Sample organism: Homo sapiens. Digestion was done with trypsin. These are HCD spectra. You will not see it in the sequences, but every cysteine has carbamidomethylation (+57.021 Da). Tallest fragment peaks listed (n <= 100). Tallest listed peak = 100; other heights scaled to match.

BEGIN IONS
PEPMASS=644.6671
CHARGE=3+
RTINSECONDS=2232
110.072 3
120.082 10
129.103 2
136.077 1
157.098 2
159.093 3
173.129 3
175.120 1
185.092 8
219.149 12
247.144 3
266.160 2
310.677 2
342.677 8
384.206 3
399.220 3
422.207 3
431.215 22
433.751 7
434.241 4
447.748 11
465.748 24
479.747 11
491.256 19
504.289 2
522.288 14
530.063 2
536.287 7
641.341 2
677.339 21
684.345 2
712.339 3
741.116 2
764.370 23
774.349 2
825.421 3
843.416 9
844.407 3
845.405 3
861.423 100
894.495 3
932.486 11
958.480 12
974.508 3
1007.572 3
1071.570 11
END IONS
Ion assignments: 861.423 -> y8, 764.370 -> y7, 431.215 -> y8^2+, 677.339 -> y6, 491.256 -> y5, 219.149 -> a2, 958.480 -> b8, 479.747 -> b8^2+, 1071.570 -> b9, 120.082 -> immonium F, 185.092 -> int(PS), 536.287 -> b9^2+, 434.241 -> y4, 845.405 -> b7, 384.206 -> b3, 844.407 -> y8-NH3, 974.508 -> y9, 1007.572 -> b9-CH4SO, 159.093 -> immonium W, 110.072 -> immonium H, 422.207 -> y8-H2O^2+, 247.144 -> b2, 157.098 -> int(PS-CO), 641.341 -> b5, 266.160 -> int(HK), 175.120 -> y1
Top hit: FVHKEM(ox)GIIPSWGGTTR
Probability: 99%
PTMs: oxidation on M6 | Formula: C87H134N24O24S | Intensity explained: 72% | Bonds covered: 11 of 16